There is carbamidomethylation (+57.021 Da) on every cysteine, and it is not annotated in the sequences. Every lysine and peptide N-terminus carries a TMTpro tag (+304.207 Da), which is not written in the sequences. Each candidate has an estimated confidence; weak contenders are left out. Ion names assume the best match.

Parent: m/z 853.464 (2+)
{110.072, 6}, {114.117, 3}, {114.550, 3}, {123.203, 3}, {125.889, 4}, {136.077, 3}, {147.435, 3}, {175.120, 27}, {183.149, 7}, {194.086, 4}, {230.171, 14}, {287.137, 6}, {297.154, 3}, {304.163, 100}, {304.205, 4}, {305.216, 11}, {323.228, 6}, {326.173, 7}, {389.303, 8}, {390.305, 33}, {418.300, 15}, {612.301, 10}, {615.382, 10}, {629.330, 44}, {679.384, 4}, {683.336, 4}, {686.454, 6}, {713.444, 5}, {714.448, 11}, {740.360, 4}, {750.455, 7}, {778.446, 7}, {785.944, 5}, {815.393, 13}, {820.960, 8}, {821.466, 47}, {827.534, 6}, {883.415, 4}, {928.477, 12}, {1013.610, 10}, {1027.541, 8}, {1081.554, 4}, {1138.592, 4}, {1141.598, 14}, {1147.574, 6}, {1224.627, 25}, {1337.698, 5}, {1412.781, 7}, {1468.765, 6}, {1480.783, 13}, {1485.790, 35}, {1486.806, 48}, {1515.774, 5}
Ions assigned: 175.120 (y_1 +R) | 304.163 (y_2 +E) | 629.330 (y_5 +PID) | 815.393 (y_7 +GE) | 928.477 (y_8 +I) | 1027.541 (y_9 +V) | 1141.598 (y_10 +N) | 418.300 (b_1 +I) | 679.384 (b_3 +M(ox)N) | 778.446 (b_4 +V) | 287.137 (y_2-17) | 612.301 (y_5-17) | 740.360 (y_6-18) | 1224.627 (y_11-64) | 615.382 (b_3-64) | 714.448 (b_4-64) | 827.534 (b_5-64) | 390.305 (a_1) | 750.455 (a_4) | 821.466 (prec-64^2+) | 326.173 (PID internal) | 305.216 (whole tag)
Call: IM(ox)NVIGEPIDER
Assignment confidence: confident
Competing matches: none
Calculated mass: 1704.9041 Da; Explained intensity: 63%; Backbone bonds with an ion: 8 of 11; Source protein: ATP synthase F(1) complex catalytic subunit beta, mitochondrial (Atp5f1b, P56480); Observed mass: 1704.913 Da

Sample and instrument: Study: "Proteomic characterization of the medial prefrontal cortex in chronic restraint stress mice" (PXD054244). The sample was obtained from Mus musculus. Chronic restraint stress was used to model depression in mice, and proteins of the medial prefrontal cortex were compared between stressed and control mice by TMT-labelled quantitative proteomics. Differential proteins were analysed for functional enrichment, pointing to synaptic function, autophagy and Wnt2b/beta-catenin signalling. Proteolytic enzyme: trypsin. Source instrument: Orbitrap Fusion Lumos.